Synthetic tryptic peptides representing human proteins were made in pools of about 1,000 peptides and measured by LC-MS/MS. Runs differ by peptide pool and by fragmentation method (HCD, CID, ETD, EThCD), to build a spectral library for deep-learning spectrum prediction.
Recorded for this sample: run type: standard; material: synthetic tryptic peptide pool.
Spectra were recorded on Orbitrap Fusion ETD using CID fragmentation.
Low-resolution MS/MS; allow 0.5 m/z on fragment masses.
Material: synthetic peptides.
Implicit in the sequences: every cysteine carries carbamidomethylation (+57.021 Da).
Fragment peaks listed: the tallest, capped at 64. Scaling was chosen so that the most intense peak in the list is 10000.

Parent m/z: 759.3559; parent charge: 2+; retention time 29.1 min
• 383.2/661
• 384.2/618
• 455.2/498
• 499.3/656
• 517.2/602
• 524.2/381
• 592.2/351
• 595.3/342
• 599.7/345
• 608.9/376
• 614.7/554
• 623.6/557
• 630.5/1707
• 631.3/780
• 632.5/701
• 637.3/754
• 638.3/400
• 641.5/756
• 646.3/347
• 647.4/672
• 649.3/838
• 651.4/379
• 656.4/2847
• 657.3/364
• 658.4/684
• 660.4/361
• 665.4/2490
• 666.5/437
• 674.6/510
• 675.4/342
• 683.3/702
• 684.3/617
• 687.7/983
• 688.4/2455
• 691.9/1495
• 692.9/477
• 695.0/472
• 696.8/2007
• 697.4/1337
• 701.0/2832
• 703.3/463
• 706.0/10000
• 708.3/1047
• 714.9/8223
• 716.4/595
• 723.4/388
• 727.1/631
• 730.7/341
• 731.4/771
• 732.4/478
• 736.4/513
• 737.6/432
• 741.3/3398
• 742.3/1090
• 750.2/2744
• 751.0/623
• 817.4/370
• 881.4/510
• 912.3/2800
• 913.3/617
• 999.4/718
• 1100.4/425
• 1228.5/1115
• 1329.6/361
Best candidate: LHCPEAGFSTQTVA
Posterior probability: 99%
Competing matches: nothing close
Mods: only the fixed ones
Calculated monoisotopic mass: 1516.6980 Da
Explained intensity: 48%
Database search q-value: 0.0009
Cleavage: one end was not made by the enzyme
Residues the ladder does not order: L1-E5, G7-F8
What each peak is:
• 383.2/661 ?
• 384.2/618 ?
• 455.2/498 ?
• 499.3/656 ?
• 517.2/602 ?
• 524.2/381 ?
• 592.2/351 ?
• 595.3/342 ?
• 599.7/345 ?
• 608.9/376 ?
• 614.7/554 ?
• 623.6/557 ?
• 630.5/1707 ?
• 631.3/780 ?
• 632.5/701 ?
• 637.3/754 b5
• 638.3/400 b5 isotope
• 641.5/756 ?
• 646.3/347 ?
• 647.4/672 ?
• 649.3/838 ?
• 651.4/379 ?
• 656.4/2847 b12-H2O^2+
• 657.3/364 ?
• 658.4/684 ?
• 660.4/361 ?
• 665.4/2490 b12^2+
• 666.5/437 ?
• 674.6/510 ?
• 675.4/342 ?
• 683.3/702 ?
• 684.3/617 ?
• 687.7/983 ?
• 688.4/2455 ?
• 691.9/1495 ?
• 692.9/477 ?
• 695.0/472 ?
• 696.8/2007 ?
• 697.4/1337 ?
• 701.0/2832 ?
• 703.3/463 ?
• 706.0/10000 b13-H2O^2+
• 708.3/1047 b6
• 714.9/8223 b13^2+
• 716.4/595 ?
• 723.4/388 ?
• 727.1/631 ?
• 730.7/341 ?
• 731.4/771 ?
• 732.4/478 ?
• 736.4/513 ?
• 737.6/432 ?
• 741.3/3398 ?
• 742.3/1090 ?
• 750.2/2744 precursor-H2O^2+
• 751.0/623 ?
• 817.4/370 ?
• 881.4/510 y9
• 912.3/2800 b8
• 913.3/617 b8 isotope
• 999.4/718 b9
• 1100.4/425 b10
• 1228.5/1115 b11
• 1329.6/361 b12